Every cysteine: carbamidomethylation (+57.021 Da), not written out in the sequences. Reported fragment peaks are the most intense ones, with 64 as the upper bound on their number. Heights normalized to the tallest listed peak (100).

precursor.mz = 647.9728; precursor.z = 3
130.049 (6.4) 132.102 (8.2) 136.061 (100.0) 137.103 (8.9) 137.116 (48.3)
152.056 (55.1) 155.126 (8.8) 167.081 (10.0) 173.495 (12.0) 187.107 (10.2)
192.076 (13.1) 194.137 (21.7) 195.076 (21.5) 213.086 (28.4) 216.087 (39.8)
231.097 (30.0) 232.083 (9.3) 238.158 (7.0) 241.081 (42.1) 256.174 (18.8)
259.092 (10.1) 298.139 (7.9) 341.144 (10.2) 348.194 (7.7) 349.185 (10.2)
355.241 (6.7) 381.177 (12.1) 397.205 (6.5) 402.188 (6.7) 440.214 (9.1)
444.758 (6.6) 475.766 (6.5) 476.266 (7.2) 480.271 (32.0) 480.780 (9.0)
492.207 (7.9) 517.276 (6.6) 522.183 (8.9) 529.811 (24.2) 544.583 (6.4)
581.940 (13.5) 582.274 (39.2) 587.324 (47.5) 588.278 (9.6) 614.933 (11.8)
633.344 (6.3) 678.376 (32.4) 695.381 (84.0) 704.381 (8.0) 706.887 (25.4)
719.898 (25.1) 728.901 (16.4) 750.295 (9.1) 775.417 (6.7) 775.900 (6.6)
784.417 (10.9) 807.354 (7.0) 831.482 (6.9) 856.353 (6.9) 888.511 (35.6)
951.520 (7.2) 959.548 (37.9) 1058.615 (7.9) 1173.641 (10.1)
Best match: EEETS[Phospho]IDVAGK[Label:13C(6)15N(2)]PNEVTK[Label:13C(6)15N(2)]
Probability: 0.85
Also possible: EEET[Phospho]SIDVAGK[Label:13C(6)15N(2)]PNEVTK[Label:13C(6)15N(2)], 0.10
PTMs: phosphorylation on S5, a heavy SILAC label on K11 and a heavy SILAC label on K17
Molecular formula: C65[13C]12H129N16[15N]4O35P
Calculated monoisotopic mass: 1940.8951 Da
Cleavages seen: 10 of 16
From protein: Monocarboxylate transporter 1 (SLC16A1, P53985)
Marked peaks under the best match:
- y6, 695.381
- y1-H2O, 137.116
- y11^2, 587.324
- b2-H2O, 241.081
- y9, 959.548
- y8, 888.511
- a2, 231.097
- y10^2, 529.811
- GK[Label:13C(6)15N(2)] internal, 194.137
- y2, 256.174
- y14-H3PO4^2, 728.901
- PNE internal, 341.144
- y11, 1173.641
- b2, 259.092
- PNEV internal, 440.214
- y1, 155.126
- y10, 1058.615
- y6^2, 348.194
- y7, 831.482
- y3, 355.241
- y8^2, 444.758

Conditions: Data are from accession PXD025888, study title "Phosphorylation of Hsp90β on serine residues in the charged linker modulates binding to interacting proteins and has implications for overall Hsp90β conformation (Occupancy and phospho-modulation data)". The sample was taken from Homo sapiens. Analysis was carried out on Orbitrap Fusion.